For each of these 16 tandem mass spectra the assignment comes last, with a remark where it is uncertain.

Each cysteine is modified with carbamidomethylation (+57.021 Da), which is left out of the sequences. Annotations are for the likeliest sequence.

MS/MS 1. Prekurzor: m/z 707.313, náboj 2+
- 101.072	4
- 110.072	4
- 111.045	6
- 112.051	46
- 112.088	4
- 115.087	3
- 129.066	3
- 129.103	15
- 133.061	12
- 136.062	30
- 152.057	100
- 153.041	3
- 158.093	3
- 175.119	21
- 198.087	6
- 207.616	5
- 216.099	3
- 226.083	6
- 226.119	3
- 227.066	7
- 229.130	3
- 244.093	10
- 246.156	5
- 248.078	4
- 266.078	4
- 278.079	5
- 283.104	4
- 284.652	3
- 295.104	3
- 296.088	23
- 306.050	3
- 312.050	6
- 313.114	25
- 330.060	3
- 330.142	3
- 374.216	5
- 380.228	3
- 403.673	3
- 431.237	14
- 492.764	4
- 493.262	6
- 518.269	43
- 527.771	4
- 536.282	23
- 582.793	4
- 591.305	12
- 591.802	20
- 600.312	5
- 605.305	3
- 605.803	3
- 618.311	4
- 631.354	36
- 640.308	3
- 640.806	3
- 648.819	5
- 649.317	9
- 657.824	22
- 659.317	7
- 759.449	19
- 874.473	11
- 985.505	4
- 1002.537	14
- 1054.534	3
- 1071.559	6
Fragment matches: nothing assigned
Candidate peptides: none found
Observed mass: 1412.611 Da

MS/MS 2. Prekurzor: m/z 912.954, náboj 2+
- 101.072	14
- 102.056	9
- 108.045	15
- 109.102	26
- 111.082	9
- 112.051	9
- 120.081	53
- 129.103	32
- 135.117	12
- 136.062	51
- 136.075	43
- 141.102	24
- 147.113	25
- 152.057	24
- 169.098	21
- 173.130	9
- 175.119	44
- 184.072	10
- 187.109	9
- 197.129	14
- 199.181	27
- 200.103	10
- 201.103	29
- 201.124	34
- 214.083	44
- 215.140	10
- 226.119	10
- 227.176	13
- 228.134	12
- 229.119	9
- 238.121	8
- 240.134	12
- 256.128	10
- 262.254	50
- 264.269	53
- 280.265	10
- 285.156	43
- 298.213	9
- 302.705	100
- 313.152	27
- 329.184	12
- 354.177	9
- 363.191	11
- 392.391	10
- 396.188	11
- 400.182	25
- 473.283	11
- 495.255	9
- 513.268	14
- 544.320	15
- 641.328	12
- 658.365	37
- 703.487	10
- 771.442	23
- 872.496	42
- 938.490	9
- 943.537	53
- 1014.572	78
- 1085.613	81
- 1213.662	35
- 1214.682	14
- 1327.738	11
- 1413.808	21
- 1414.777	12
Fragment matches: nothing assigned
Candidate peptides: no reliable match
Observed mass: 1823.893 Da

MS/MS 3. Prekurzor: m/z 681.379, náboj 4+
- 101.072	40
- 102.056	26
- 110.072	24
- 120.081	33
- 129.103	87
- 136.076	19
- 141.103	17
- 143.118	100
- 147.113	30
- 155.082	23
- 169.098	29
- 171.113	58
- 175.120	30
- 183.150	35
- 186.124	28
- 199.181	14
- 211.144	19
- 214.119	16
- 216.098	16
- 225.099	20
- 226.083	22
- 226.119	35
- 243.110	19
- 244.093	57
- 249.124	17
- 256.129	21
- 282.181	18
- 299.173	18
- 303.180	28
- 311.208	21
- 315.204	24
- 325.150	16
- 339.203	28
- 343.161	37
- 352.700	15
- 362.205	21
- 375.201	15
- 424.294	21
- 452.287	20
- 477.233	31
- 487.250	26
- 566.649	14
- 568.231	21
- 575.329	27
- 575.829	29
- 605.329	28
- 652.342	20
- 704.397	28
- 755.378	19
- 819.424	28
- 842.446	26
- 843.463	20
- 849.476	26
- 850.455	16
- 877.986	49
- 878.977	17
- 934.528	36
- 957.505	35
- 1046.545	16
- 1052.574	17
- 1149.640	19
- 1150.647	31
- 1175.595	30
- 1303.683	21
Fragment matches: nothing assigned
Candidate peptides: none found
Observed mass: 2721.487 Da

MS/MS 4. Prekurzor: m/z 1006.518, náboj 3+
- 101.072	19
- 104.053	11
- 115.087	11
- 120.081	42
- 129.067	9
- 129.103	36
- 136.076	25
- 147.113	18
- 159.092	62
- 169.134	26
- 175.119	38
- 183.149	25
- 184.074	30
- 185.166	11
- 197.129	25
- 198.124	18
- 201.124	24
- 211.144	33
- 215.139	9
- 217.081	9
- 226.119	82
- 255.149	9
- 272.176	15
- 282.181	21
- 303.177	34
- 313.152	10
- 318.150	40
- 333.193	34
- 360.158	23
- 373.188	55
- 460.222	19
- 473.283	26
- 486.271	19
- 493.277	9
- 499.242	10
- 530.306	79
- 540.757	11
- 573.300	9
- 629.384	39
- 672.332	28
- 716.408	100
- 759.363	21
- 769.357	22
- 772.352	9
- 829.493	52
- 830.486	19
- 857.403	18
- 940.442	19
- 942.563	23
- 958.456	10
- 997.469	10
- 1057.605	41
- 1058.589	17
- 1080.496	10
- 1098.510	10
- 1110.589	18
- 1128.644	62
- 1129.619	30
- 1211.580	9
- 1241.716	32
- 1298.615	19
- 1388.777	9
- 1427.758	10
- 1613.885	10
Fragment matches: nothing assigned
Candidate peptides: unknown
Observed mass: 3016.532 Da

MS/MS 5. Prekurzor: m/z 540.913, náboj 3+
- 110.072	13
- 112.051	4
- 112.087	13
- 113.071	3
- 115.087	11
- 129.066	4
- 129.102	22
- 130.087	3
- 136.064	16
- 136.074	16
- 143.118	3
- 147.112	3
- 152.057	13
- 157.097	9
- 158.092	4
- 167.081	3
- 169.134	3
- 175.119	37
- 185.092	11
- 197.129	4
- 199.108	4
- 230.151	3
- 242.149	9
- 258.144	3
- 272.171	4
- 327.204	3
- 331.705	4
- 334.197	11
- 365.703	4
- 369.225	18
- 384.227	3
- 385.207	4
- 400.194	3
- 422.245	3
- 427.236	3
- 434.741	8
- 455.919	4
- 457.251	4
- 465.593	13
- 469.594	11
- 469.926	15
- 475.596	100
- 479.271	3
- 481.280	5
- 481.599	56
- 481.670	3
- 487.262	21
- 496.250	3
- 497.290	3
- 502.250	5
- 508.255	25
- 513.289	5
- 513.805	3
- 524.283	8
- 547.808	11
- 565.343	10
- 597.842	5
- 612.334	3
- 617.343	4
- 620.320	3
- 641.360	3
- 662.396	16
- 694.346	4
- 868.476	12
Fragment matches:
* 175.119 = y1
* 487.262 = y4
* 365.703 = y6^2+
* 422.245 = y7^2+
* 158.092 = y1-NH3
* 513.289 = y9-H3PO4^2+
* 400.194 = b4-H3PO4
* 508.255 = parent-H3PO4^3+
* 112.087 = immonium R-NH3
Candidate peptides:
#1 SSRS[+79.9663]LS[+79.9663]LSRPSQR: very weak, 20%
#2 S[+79.9663]SRSLS[+79.9663]LSRPSQR: very weak, 15%
#3 SS[+79.9663]RSLS[+79.9663]LSRPSQR: very weak, 15%
#4 other: weak, 50%
The doubt is over which residue is modified.
Observed mass: 1619.717 Da

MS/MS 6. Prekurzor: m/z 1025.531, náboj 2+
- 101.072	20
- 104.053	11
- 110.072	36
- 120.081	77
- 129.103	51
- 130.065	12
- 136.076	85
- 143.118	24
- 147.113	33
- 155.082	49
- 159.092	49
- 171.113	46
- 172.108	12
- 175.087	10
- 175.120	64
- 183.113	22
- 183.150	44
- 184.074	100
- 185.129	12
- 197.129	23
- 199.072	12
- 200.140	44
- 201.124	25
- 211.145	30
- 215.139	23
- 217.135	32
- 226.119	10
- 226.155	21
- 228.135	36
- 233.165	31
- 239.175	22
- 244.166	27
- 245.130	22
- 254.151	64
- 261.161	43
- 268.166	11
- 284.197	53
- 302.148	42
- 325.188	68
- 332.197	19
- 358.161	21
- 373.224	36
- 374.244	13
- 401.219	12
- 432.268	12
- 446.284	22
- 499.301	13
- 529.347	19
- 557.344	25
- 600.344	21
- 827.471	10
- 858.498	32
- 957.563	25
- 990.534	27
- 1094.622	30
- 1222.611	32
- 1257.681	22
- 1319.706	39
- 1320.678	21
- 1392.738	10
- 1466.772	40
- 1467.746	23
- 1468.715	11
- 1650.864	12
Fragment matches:
* 175.120 = y1
* 529.347 = y4
* 858.498 = y7
* 957.563 = y8
* 1094.622 = y9
* 1257.681 = y10
* 228.135 = b2
* 101.072 = a1
* 200.140 = a2
* 110.072 = immonium H
* 136.076 = immonium Y
* 159.092 = immonium W
Candidate peptides:
#1 QVWSEYYHVLSELLQR: moderate, 70%
#2 other: very weak, 30%
Observed mass: 2049.047 Da

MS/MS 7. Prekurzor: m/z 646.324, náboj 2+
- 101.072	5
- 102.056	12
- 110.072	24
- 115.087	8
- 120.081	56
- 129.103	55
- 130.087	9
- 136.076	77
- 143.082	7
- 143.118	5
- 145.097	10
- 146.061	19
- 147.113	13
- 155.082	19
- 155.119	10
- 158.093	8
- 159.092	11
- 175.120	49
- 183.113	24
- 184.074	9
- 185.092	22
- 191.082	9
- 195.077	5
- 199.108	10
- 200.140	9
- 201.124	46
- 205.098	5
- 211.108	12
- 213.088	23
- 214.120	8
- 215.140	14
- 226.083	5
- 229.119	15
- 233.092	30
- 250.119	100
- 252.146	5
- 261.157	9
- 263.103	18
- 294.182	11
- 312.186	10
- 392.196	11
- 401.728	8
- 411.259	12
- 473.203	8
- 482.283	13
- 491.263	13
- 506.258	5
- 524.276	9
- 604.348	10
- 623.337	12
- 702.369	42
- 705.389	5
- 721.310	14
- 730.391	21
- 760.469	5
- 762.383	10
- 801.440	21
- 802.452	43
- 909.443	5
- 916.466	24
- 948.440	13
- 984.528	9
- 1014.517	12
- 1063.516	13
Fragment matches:
* 147.113 = y1
* 261.157 = y2
* 392.196 = y3
* 491.263 = y4
* 604.348 = y5
* 705.389 = y6
* 802.452 = y7
* 401.728 = y7^2+
* 1014.517 = y9
* 129.103 = y1-H2O
* 130.087 = y1-NH3
* 250.119 = a2
* 411.259 = internal-PTLV
* 473.203 = internal-YPDP
* 623.337 = internal-PDPTLV
* 136.076 = immonium Y
Candidate peptides:
#1 NYPDPTLVMNK: very strong, 98%
Share of listed intensity explained: 35%
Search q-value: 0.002
Observed mass: 1290.633 Da
Order not fixed by the main ion series: N1-Y2, P3-D4

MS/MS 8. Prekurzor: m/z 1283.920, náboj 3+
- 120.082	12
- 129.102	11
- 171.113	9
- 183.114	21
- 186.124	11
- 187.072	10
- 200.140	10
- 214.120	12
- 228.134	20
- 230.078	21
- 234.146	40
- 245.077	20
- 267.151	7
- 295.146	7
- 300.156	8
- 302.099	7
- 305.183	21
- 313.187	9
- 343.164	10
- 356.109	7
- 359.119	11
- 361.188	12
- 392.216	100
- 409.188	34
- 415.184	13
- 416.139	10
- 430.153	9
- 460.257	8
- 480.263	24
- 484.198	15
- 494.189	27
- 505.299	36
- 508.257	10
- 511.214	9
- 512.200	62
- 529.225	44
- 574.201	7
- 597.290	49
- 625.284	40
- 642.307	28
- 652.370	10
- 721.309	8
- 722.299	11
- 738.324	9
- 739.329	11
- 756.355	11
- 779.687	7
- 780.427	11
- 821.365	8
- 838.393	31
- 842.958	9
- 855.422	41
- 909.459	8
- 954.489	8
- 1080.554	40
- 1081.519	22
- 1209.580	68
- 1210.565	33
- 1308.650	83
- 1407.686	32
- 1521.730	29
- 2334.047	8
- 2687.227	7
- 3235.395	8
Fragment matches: nothing assigned
Candidate peptides: no reliable match
Observed mass: 3848.738 Da

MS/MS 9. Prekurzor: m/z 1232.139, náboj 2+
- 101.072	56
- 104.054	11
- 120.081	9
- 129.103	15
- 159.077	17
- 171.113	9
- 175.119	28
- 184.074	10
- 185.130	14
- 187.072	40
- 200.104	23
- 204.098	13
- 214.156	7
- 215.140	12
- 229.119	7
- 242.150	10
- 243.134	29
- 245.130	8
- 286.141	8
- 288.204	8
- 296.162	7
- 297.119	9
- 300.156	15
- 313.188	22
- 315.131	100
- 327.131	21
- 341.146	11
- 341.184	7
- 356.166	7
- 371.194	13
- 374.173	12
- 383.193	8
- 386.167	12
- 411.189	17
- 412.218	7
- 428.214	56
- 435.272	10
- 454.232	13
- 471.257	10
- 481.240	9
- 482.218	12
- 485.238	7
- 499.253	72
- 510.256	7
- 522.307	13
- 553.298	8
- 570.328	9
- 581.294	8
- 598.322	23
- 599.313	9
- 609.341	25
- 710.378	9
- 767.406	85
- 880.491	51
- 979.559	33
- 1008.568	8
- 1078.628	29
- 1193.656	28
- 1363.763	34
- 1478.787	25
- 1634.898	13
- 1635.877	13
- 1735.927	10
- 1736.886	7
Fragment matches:
* 175.119 = y1
* 288.204 = y2
* 435.272 = y3
* 522.307 = y4
* 609.341 = y5
* 710.378 = y6
* 767.406 = y7
* 880.491 = y8
* 979.559 = y9
* 1078.628 = y10
* 1193.656 = y11
* 1363.763 = y13
* 1478.787 = y14
* 1735.927 = y17
* 187.072 = b2
* 315.131 = b3
* 428.214 = b4
* 499.253 = b5
* 598.322 = b6
* 297.119 = b3-H2O
* 411.189 = b4-NH3
* 481.240 = b5-H2O
* 581.294 = b6-NH3
* 159.077 = a2
* 471.257 = a5
* 570.328 = a6
* 171.113 = internal-AV
* 185.130 = internal-LA
* 200.104 = internal-AQ
* 214.156 = internal-QL-CO
* 229.119 = internal-VE
* 242.150 = internal-QL
* 286.141 = internal-DGL
* 300.156 = internal-AVE
* 313.188 = internal-AQL
* 101.072 = immonium Q
* 120.081 = immonium F
Candidate peptides:
#1 DAQLAVETGVDGLDVVIGTSSFLR selected as M+1: strong, 90%
Share of listed intensity explained: 76%
Observed mass: 2462.263 Da (M+1 peak)
Order not fixed by the main ion series: D1-A2, T8-V10, G12-L13

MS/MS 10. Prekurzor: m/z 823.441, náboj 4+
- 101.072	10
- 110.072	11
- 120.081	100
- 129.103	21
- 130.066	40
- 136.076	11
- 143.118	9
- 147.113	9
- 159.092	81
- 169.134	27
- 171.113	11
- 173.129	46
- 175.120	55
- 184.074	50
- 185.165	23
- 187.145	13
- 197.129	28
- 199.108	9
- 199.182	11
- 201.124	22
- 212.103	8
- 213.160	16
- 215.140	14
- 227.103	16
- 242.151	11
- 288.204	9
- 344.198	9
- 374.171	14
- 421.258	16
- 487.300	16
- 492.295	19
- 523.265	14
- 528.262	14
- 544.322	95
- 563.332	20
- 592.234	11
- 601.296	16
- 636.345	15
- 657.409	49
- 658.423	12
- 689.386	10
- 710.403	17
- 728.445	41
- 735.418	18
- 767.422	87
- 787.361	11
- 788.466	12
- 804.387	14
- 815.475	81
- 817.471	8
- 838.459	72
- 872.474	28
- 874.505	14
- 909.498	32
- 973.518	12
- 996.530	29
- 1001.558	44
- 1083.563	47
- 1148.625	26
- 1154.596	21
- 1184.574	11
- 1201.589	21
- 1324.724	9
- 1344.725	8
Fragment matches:
* 175.120 = y1
* 288.204 = y2
* 487.300 = y4
* 544.322 = y5
* 657.409 = y6
* 728.445 = y7
* 815.475 = y8
* 1001.558 = y9
* 1148.625 = y10
* 201.124 = b2
* 523.265 = b5
* 636.345 = b6
* 735.418 = b7
* 872.474 = b8
* 1083.563 = b10
* 973.518 = b17^2+
* 767.422 = b14-NH3^2+
* 173.129 = a2
* 143.118 = internal-VA-CO
* 169.134 = internal-PV-CO
* 171.113 = internal-VA
* 185.165 = internal-IV-CO
* 197.129 = internal-PV
* 199.108 = internal-TP
* 212.103 = internal-PN
* 213.160 = internal-IV
* 227.103 = internal-PE
* 242.151 = internal-QL
* 344.198 = internal-PVF
* 374.171 = internal-PEF
* 101.072 = immonium Q
* 110.072 = immonium H
* 120.081 = immonium F
* 159.092 = immonium W
Candidate peptides:
#1 TVANHIVHPNLKPEFFTPVFWSALGAQLR selected as M+1: strong, 90%
Share of listed intensity explained: 66%
Observed mass: 3289.735 Da (M+1 peak)
Order not fixed by the main ion series: T1-V2, A3-H5, P9-N10, L11-T17, P18-V19, A26-Q27

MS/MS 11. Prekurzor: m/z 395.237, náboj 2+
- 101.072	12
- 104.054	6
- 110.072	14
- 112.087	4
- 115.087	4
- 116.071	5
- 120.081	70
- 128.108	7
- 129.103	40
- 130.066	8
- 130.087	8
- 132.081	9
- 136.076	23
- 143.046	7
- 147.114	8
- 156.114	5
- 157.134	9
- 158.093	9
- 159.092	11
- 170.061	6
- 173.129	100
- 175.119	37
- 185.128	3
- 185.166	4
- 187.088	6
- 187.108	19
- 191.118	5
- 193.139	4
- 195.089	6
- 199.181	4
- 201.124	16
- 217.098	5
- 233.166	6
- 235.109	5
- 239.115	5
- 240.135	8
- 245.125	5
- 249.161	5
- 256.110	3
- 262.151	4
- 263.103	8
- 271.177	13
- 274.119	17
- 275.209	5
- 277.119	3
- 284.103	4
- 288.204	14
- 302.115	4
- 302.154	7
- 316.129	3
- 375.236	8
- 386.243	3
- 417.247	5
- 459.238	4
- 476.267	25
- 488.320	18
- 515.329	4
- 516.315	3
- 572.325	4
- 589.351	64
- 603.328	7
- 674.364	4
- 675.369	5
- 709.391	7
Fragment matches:
* 175.119 = y1
* 288.204 = y2
* 476.267 = y4
* 589.351 = y5
* 201.124 = b2
* 158.093 = y1-NH3
* 271.177 = y2-NH3
* 459.238 = y4-NH3
* 572.325 = y5-NH3
* 173.129 = a2
* 302.154 = internal-LGM
* 104.054 = immonium M
* 112.087 = immonium R-NH3
Candidate peptides:
#1 TVLGMLR: moderate, 65%
#2 other: very weak, 35%
Observed mass: 788.459 Da

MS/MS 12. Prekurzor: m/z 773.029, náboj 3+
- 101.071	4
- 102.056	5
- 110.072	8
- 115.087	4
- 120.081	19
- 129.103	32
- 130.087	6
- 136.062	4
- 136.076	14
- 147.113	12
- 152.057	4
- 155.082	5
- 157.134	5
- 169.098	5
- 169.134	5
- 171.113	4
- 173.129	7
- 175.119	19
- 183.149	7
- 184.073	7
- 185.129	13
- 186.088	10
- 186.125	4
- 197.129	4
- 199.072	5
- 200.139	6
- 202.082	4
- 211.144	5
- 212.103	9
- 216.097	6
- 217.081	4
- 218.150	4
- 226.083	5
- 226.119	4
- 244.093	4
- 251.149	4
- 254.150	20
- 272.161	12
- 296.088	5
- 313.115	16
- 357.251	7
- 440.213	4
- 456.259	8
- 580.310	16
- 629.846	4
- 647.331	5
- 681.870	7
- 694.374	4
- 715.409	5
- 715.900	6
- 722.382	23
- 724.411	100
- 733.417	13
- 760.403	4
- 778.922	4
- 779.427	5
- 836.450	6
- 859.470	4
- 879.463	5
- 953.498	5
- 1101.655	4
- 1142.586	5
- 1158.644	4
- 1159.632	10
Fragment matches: nothing assigned
Candidate peptides: unidentified
Observed mass: 2316.065 Da

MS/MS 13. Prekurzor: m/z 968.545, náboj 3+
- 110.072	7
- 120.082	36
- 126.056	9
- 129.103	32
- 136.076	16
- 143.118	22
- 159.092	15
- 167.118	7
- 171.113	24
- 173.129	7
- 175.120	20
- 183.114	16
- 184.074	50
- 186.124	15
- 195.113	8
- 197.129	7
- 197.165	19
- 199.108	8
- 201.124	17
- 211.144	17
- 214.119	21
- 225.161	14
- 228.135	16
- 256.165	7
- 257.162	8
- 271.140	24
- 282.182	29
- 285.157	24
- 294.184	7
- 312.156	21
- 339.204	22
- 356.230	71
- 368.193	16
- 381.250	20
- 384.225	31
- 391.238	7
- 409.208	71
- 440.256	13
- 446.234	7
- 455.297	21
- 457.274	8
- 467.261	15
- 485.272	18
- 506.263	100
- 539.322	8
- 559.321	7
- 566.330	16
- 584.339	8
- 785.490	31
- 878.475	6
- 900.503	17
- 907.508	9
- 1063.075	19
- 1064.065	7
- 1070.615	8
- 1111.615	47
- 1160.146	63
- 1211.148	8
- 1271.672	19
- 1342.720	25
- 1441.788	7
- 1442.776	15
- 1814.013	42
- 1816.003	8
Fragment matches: nothing assigned
Candidate peptides: unassigned
Observed mass: 2902.613 Da

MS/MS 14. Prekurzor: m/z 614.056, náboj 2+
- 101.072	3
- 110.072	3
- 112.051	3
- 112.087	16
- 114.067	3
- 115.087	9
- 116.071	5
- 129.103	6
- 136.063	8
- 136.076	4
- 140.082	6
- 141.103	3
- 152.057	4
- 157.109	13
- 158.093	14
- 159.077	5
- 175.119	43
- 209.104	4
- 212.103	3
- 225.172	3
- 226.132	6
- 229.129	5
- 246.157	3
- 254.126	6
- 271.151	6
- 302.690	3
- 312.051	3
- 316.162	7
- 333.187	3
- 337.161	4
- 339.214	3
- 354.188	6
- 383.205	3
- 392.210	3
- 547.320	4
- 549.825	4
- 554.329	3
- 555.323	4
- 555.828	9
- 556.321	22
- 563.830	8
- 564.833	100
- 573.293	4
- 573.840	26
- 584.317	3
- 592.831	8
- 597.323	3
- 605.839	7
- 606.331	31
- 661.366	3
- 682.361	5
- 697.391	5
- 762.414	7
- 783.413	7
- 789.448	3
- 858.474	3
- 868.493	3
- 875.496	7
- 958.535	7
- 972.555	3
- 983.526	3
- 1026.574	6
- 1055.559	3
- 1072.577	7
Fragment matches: nothing assigned
Candidate peptides: not identified
Observed mass: 1226.097 Da

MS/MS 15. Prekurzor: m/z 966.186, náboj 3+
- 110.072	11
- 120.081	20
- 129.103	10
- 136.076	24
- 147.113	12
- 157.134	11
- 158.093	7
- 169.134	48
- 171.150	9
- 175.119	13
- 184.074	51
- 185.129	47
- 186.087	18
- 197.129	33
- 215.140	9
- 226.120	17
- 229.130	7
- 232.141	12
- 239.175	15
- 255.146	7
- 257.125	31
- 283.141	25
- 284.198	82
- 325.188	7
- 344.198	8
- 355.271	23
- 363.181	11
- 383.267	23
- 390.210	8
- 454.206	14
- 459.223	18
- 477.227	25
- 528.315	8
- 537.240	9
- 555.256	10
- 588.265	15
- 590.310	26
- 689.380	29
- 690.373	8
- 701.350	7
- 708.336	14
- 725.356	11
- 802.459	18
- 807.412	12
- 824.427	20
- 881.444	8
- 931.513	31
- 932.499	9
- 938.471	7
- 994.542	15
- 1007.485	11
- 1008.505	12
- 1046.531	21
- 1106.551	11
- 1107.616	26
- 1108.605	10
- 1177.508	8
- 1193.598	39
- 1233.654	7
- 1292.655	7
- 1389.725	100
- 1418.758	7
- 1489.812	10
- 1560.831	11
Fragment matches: nothing assigned
Candidate peptides: not identified
Observed mass: 2895.536 Da

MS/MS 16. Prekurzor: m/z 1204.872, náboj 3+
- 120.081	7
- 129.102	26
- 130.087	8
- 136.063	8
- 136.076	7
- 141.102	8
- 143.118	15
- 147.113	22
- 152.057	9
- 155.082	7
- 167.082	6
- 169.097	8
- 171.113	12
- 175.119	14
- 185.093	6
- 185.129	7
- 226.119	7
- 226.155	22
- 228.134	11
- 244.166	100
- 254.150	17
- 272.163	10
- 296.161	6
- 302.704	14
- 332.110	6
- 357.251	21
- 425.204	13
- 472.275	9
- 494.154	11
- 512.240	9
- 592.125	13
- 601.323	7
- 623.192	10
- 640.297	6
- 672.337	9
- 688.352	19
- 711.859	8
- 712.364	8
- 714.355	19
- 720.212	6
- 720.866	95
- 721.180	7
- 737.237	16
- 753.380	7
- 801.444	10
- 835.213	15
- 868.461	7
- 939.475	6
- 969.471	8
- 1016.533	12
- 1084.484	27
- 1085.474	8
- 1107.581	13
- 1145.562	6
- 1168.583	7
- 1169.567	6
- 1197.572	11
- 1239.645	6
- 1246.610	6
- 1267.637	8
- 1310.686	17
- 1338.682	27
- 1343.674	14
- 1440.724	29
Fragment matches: nothing assigned
Candidate peptides: none found
Observed mass: 3611.594 Da

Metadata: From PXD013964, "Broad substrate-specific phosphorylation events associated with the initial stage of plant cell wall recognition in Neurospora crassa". The sample is from Neurospora crassa. The sample was digested using trypsin. Measured on Q Exactive.